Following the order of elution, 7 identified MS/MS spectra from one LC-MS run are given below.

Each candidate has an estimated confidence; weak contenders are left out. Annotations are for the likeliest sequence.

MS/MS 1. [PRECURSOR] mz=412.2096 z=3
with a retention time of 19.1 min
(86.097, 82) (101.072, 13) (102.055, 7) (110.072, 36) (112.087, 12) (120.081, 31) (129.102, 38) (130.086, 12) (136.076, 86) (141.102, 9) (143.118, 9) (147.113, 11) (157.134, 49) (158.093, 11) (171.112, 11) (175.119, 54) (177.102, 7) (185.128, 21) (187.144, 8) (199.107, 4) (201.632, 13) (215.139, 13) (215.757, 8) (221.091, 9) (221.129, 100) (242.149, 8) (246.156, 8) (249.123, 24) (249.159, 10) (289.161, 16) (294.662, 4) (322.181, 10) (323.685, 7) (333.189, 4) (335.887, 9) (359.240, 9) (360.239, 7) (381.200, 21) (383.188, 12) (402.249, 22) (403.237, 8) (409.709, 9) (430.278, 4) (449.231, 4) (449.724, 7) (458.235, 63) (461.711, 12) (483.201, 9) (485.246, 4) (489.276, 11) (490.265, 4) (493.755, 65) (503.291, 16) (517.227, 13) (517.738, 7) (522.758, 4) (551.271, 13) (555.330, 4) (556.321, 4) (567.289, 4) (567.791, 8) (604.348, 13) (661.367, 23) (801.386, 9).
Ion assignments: {"102.055": "imm E", "112.087": "imm R-17", "120.081": "imm F", "158.093": "y1-17", "175.119": "y1", "201.632": "y3(2+)", "221.129": "a2", "249.123": "b2", "294.662": "y5(2+)", "409.709": "y7(2+)", "449.231": "y8-18(2+)", "449.724": "y8-17(2+)", "458.235": "y8(2+)", "485.246": "y9-17(2+)", "493.755": "y9(2+)", "567.289": "y10(2+)", "801.386": "y7-17"}
Match: TFAPTEADARR - very strong, 99%
Order not shown by the fragments: T5-E6, A7-D8, A9-R10

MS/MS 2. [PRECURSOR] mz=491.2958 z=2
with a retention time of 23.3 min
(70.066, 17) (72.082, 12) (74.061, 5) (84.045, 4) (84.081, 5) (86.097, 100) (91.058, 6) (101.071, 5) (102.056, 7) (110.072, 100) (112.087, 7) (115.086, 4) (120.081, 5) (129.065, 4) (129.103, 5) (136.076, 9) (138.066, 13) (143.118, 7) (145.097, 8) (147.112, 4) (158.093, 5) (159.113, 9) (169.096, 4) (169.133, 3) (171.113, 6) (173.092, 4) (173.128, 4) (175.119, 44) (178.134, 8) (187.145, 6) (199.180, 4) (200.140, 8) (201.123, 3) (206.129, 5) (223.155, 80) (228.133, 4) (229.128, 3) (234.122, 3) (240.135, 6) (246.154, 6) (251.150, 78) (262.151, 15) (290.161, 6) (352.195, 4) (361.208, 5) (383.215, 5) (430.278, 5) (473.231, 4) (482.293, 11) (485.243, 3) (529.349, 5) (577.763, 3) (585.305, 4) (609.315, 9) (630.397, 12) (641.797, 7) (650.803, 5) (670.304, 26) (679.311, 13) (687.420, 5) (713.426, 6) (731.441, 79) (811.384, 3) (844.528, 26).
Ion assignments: {"72.082": "imm V", "74.061": "imm T", "86.097": "imm L/I", "110.072": "imm H", "112.087": "imm R-17", "143.118": "int. VA-28", "158.093": "y1-17", "171.113": "int. VA", "173.128": "int. TV-28", "175.119": "y1", "201.123": "int. TV", "223.155": "a2", "229.128": "y2-17", "246.154": "y2", "251.150": "b2", "352.195": "b3", "430.278": "y4", "482.293": "prec-18(2+)", "529.349": "y5", "630.397": "y6", "713.426": "y7-18", "731.441": "y7", "844.528": "y8"}
Match: HLTTVALAR - very strong, 99%
Order not shown by the fragments: A6-L7

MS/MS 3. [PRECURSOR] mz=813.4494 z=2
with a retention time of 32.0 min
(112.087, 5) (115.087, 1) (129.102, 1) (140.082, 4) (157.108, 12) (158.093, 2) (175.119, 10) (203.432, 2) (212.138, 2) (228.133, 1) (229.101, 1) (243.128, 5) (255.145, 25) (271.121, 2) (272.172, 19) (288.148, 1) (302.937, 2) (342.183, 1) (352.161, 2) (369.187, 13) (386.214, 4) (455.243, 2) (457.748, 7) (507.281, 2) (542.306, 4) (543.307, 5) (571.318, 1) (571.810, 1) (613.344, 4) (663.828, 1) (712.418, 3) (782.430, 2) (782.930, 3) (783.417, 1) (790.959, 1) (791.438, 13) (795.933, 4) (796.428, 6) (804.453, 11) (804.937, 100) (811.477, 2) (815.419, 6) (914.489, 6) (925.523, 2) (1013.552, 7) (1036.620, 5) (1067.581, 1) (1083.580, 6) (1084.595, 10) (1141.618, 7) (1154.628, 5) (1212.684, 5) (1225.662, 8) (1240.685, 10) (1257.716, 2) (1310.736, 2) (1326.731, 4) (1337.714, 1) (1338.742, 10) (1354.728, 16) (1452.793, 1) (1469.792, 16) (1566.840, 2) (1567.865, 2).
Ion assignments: {"112.087": "imm R-17", "157.108": "y1-18", "158.093": "y1-17", "175.119": "y1", "228.133": "int. VAG", "255.145": "y2-17", "271.121": "b2-17", "272.172": "y2", "288.148": "b2", "369.187": "y3-17", "386.214": "y3", "455.243": "b4-17", "457.748": "b9(2+)", "507.281": "b10(2+)", "542.306": "y5", "543.307": "b5", "613.344": "y6", "804.937": "prec-17(2+)", "811.477": "y8", "815.419": "b8", "914.489": "b9", "925.523": "y9", "1013.552": "b10", "1084.595": "b11", "1141.618": "b12", "1154.628": "y12", "1212.684": "a13", "1225.662": "y13", "1240.685": "b13", "1326.731": "a14", "1338.742": "y14", "1354.728": "b14", "1469.792": "y15"}
Match: RMLAAGTNVVAGVNPR - very strong, 99%
Order not shown by the fragments: G6-T7

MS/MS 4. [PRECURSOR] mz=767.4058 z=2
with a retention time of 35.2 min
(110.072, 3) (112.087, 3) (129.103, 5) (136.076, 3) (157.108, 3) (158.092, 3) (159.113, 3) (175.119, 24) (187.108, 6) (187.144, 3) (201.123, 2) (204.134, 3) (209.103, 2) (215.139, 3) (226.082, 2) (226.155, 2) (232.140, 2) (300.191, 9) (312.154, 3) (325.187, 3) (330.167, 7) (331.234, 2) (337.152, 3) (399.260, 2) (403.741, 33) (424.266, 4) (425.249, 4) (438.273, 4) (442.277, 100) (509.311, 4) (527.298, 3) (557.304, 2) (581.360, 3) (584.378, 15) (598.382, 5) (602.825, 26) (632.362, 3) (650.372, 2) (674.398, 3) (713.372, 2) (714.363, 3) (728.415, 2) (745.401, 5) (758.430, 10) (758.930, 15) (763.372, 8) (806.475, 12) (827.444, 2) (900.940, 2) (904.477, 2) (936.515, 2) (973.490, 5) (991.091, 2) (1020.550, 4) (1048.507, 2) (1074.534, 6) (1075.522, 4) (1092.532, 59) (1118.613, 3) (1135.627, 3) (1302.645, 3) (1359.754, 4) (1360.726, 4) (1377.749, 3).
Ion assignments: {"112.087": "imm R-17", "136.076": "imm Y", "157.108": "y1-18", "158.092": "y1-17", "175.119": "y1", "187.144": "a2", "215.139": "b2", "232.140": "y2", "312.154": "b3-18", "330.167": "b3", "424.266": "y4-18", "425.249": "y4-17", "442.277": "y4", "557.304": "y5", "602.825": "y10(2+)", "827.444": "y7", "973.490": "y8-17", "1092.532": "b9"}
Match: ITDLTYNRDPLGR - very strong, 99%
Order not shown by the fragments: I1-T2, L4-Y6, N7-R8, P10-L11

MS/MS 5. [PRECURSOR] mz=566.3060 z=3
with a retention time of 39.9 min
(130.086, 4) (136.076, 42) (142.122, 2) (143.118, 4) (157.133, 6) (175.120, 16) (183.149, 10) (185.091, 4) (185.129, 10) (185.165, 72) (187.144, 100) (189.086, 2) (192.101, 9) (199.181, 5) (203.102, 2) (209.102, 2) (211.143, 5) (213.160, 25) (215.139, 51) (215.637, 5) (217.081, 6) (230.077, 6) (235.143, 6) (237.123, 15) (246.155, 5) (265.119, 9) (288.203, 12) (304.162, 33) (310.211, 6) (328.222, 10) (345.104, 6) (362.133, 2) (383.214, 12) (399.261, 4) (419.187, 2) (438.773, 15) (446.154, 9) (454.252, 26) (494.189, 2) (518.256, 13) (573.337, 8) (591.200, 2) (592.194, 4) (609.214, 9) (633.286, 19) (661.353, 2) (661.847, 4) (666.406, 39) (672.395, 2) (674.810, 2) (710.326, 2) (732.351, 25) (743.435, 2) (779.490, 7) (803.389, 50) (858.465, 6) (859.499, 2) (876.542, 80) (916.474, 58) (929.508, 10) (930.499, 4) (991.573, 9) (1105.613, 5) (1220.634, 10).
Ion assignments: {"136.076": "imm Y", "175.120": "y1", "185.165": "a2", "213.160": "b2", "246.155": "y2", "310.211": "int. PIV", "345.104": "int. DND", "383.214": "y3", "438.773": "y8(2+)", "446.154": "int. TDND", "454.252": "y4", "494.189": "int. YTDN", "661.353": "y12(2+)", "666.406": "y6", "779.490": "y7", "876.542": "y8", "991.573": "y9", "1105.613": "y10", "1220.634": "y11"}
Match: IVYTDNDPIVLAHAR - very strong, 99%
Order not shown by the fragments: I1-V2, V10-L11

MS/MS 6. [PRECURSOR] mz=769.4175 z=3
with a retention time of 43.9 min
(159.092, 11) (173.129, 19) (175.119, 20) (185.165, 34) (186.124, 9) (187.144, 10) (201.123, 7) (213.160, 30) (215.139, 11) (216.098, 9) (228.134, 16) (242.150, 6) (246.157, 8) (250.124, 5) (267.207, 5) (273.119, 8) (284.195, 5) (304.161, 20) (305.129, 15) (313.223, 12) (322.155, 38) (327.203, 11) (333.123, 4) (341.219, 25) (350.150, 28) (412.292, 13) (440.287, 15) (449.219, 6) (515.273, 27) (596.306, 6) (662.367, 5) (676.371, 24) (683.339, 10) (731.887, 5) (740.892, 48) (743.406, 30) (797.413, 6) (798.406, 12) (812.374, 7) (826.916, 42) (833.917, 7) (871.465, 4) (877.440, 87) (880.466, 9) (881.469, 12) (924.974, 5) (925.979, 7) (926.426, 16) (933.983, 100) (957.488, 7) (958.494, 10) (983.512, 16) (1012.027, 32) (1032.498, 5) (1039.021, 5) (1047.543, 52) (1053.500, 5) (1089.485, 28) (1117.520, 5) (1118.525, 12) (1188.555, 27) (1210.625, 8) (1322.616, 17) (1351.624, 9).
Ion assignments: {"173.129": "int. LS-28", "175.119": "y1", "185.165": "a2", "187.144": "int. IT-28", "201.123": "int. LS", "213.160": "b2", "215.139": "int. IT", "228.134": "int. AGV", "242.150": "int. LAG", "284.195": "b3", "304.161": "y2", "313.223": "a4", "341.219": "b4", "412.292": "a5", "440.287": "b5", "676.371": "y12(2+)", "683.339": "y6-17", "731.887": "y13-18(2+)", "740.892": "y13(2+)", "797.413": "y7", "798.406": "y14(2+)", "826.916": "y15(2+)", "877.440": "y16(2+)", "924.974": "y17-18(2+)", "933.983": "y17(2+)", "983.512": "y18(2+)", "1012.027": "y19(2+)", "1047.543": "y20(2+)"}
Match: VLAGVITGDEPLSTRPVPAEER - very strong, 99%
Order not shown by the fragments: V1-L2, P11-R15, P16-E20

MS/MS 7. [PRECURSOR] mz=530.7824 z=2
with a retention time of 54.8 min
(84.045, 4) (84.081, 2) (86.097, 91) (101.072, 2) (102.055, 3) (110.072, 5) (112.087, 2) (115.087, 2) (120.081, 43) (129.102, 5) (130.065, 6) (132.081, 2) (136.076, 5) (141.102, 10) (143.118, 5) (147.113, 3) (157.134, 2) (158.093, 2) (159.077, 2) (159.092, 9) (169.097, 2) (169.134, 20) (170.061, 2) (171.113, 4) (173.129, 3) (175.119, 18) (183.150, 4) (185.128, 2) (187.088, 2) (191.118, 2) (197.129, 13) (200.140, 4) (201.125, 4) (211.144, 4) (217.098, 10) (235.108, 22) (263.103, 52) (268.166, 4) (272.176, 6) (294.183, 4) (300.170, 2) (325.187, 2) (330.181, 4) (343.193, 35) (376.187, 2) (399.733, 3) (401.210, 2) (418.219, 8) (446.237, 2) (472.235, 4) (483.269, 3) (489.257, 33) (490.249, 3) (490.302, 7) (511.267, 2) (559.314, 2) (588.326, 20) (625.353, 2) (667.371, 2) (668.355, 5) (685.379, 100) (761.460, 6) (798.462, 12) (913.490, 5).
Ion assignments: {"86.097": "imm L/I", "112.087": "imm R-17", "120.081": "imm F", "143.118": "int. VA-28", "158.093": "y1-17", "159.092": "imm W", "169.134": "int. PV-28", "171.113": "int. VA", "175.119": "y1", "183.150": "int. LP-28", "197.129": "int. PV", "211.144": "int. LP", "235.108": "a2", "263.103": "b2", "268.166": "int. PVA", "325.187": "int. PVAG", "343.193": "y6(2+)", "376.187": "b3", "399.733": "y7(2+)", "418.219": "y3", "472.235": "y4-17", "489.257": "y4", "511.267": "int. PVAGW", "588.326": "y5", "668.355": "y6-17", "685.379": "y6", "798.462": "y7", "913.490": "y8"}
Match: FDLPVAGWR - very strong, 99%
Order not shown by the fragments: G7-W8

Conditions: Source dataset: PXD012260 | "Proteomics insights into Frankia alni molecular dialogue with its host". The material is from Frankia alni ACN14a. Sample details: strain: ACN14a. The digesting enzyme was trypsin. Instrument for these spectra: Q Exactive.